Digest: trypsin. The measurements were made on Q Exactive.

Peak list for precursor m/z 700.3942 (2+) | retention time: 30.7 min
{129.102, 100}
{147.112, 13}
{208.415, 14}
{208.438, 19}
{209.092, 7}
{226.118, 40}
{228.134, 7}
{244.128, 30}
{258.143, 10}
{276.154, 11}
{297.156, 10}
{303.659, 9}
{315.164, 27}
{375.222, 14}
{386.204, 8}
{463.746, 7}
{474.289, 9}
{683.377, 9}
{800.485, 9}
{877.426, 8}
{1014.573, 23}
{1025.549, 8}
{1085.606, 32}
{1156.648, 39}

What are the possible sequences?
DKAADVQVVVVEK
Match confidence: 99%
Close rivals: none in contention

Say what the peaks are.
y1 147.11, y2 276.15, y3 375.22, y4 474.29, y7 800.49, y9 1014.57, y10 1085.61, y11 1156.65, b2 244.13, b3 315.16, b4 386.20, b9++ 463.75, b10 1025.55, y1-H2O 129.10, y2-H2O 258.14, b2-H2O 226.12, b3-H2O 297.16, internal VQ 228.13

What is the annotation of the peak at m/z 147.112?
m/z 147.112, ion y1, the last residue (K), charge 1+.

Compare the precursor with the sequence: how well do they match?
m/z calculated: 700.3932. Resulting error: +1.4 ppm.

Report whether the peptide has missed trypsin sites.
1, namely after K2.

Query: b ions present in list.
b2, b3, b4, b9 and b10.